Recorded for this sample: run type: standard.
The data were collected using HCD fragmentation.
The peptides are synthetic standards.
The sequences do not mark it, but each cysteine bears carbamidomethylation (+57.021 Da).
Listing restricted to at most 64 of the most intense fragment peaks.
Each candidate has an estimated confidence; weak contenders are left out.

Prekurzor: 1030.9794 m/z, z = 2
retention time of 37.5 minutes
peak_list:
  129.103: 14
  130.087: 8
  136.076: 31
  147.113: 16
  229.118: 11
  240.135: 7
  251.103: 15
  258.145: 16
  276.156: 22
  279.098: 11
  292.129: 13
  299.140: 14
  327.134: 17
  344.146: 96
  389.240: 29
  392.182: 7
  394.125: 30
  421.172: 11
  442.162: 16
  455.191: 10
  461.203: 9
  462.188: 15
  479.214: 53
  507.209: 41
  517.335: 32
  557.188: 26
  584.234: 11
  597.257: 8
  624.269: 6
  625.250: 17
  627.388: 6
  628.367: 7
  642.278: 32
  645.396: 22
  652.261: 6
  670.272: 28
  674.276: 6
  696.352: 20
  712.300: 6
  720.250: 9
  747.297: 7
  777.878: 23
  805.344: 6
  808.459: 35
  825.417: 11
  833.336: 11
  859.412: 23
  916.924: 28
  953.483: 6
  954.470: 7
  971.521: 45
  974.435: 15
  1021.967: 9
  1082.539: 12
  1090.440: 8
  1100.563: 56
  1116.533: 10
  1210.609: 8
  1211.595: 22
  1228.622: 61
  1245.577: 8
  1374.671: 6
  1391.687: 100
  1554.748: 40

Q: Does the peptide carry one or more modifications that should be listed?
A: No reportable modification.

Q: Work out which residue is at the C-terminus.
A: The residue is lysine (K).

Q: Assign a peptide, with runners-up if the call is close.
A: LDDYYYQEYYQKLEK
Confidence: 99%

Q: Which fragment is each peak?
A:
y10+ 1391.687
b3+ 344.146
y9+ 1228.622
y8+ 1100.563
a4+ 479.214
y7+ 971.521
b4+ 507.209
y11+ 1554.748
y6+ 808.459
a5+ 642.278
y4+ 517.335
immonium Y 136.076
int DDY 394.125
y3+ 389.240
y13++ 916.924
b5+ 670.272
int DDYY 557.188
y11++ 777.878
y12++ 859.412
y9-NH3+ 1211.595
y2+ 276.156
y5+ 645.396
y10++ 696.352
int YY 327.134
y2-H2O+ 258.145
y1+ 147.113
int DYY 442.162
y14++ 974.435
int DY-CO 251.103
y1-H2O+ 129.103
int YY-CO 299.140
int YQ 292.129
b2+ 229.118
int YYQE 584.234
int DY 279.098
int YQE 421.172
b6+ 833.336
int YYQ 455.191
parent-H2O++ 1021.967
y1-NH3+ 130.087
b8+ 1090.440
y9-H2O+ 1210.609
y5-NH3+ 628.367
y10-NH3+ 1374.671
a6+ 805.344
y5-H2O+ 627.388
b5-H2O+ 652.261

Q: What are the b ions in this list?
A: b2, b3, b4, b5, b6 and b8.

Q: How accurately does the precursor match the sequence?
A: Calculated m/z 1030.9780 implies an error of +1.3 ppm.

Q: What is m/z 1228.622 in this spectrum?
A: m/z 1228.622 is assigned as y9+, that is, the last 9 residues (QEYYQKLEK), charge 1+.

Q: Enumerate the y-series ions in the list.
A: y1, y2, y3, y4, y5, y6, y7, y8, y9, y10, y11, y12, y13 and y14.